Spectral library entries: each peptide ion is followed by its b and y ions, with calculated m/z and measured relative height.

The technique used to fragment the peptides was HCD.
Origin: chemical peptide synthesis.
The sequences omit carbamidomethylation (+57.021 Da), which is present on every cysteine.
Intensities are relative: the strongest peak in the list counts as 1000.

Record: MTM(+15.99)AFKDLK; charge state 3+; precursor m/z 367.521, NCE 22
147.113 112 = y1;
233.095 47 = b2;
252.163 6 = y4²⁺;
260.197 602 = y2;
325.697 9 = y5²⁺;
361.216 45 = y6²⁺;
375.224 32 = y3;
380.131 7 = b3;
421.183 120 = b7²⁺;
434.733 160 = y7²⁺;
451.168 16 = b4;
485.257 1000 = y8²⁺;
503.319 27 = y4;
650.387 37 = y5;
721.424 129 = y6;
868.460 8 = y7

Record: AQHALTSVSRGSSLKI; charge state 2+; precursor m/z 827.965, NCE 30
260.197 285 = y2;
337.162 545 = b3;
408.199 418 = b4;
460.313 98 = y4;
521.283 347 = b5;
622.331 131 = b6;
698.371 135 = b14²⁺;
728.418 1000 = y14²⁺;
762.418 515 = b15²⁺;
847.500 210 = y8;
1033.600 272 = y10;
1134.648 531 = y11;
1247.732 485 = y12;
1318.769 455 = y13;
1395.734 148 = b14

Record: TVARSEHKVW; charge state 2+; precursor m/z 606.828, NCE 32
205.097 77 = y1;
304.166 109 = y2;
391.201 69 = b7²⁺;
455.249 876 = b8²⁺;
504.783 1000 = b9²⁺;
644.336 129 = b6;
781.395 219 = b7;
909.490 209 = b8

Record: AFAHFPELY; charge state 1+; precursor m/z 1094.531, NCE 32
182.081 24 = y1;
219.113 28 = b2;
290.150 17 = b3;
295.165 39 = y2;
427.209 1000 = b4;
521.261 154 = y4;
574.277 745 = b5;
668.329 114 = y5;
671.330 25 = b6;
800.373 76 = b7;
805.388 58 = y6;
876.425 17 = y7;
913.457 64 = b8

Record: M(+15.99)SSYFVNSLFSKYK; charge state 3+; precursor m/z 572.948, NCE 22
147.113 267 = y1;
235.075 427 = b2;
310.176 81 = y2;
336.689 117 = y5²⁺;
436.747 191 = y7²⁺;
493.769 451 = y8²⁺;
525.303 199 = y4;
543.303 467 = y9²⁺;
616.837 702 = y10²⁺;
632.238 148 = b5;
672.372 676 = y5;
698.369 588 = y11²⁺;
741.885 1000 = y12²⁺;
785.401 675 = y13²⁺;
872.488 249 = y7;
986.531 153 = y8

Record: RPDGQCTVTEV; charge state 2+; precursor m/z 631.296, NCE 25
118.086 66 = y1;
247.129 301 = y2;
348.177 572 = y3;
408.177 80 = b7²⁺;
457.711 98 = b8²⁺;
508.235 356 = b9²⁺;
554.268 78 = b5;
572.756 302 = b10²⁺;
714.299 71 = b6;
815.346 186 = b7;
914.415 1000 = b8;
1015.463 446 = b9;
1144.505 151 = b10